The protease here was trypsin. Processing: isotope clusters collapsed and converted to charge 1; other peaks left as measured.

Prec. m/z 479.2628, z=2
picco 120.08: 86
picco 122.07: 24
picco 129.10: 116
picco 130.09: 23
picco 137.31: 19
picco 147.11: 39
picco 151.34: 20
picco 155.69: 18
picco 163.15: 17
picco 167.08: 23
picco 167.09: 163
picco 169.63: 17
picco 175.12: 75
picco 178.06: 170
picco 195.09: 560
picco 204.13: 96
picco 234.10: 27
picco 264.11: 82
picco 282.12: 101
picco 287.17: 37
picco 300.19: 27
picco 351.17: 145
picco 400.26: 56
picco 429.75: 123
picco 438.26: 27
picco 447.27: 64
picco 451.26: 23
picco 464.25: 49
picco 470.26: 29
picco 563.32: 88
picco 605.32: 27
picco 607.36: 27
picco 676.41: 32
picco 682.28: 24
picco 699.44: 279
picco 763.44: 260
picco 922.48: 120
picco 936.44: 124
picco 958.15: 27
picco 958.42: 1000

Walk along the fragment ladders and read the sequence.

With a charge of 2+, the precursor at m/z 479.2628 amounts to 956.511 Da as a neutral molecule.

y series, C-terminal residue first, counted from water plus a proton (19.018):
y1 147.11: +128.09 = K
y2 204.13: +57.02 = G
y3 351.17: +147.04 = M(+15.99)
y4 464.25: +113.08 = L/I
y5 563.32: +99.07 = V
y6 676.41: +113.09 = L/I
y7 763.44: +87.03 = S
Taking the last y ion from MH+ leaves 194.08 = a gap that may be G + H (this step gives no order)

The b ladder begins at 1.007 (a proton) and is read from the N-terminus:
b2 195.09: +194.08 = a gap that may be G + H (this step gives no order)
b3 282.12: +87.03 = S
b 607.36: +325.24 = an open gap
Remaining mass between the last b ion and MH+ - H2O: 332.15 = an open gap

Result: (194.08 Da)SLVLM[+15.9949]GK, incomplete where a mass is shown. Any L could be I.

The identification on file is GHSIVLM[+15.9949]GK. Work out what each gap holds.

The gap of 194.08 is GH, calculated 194.080.
Whole peptide: calculated 956.511 Da, measured 956.511.

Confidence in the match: very strong
Annotated peaks:
  147.11 y_1
  204.13 y_2
  351.17 y_3
  464.25 y_4
  563.32 y_5
  676.41 y_6
  763.44 y_7
  195.09 b_2
  282.12 b_3
  607.36 b_6
  129.10 y_1-H2O
  130.09 y_1-NH3
  287.17 y_3-CH4SO
  400.26 y_4-CH4SO
  699.44 y_7-CH4SO
  264.11 b_3-H2O
  167.09 a_2
  447.27 prec-CH4SO++
  470.26 prec-H2O++
  300.19 internal SIV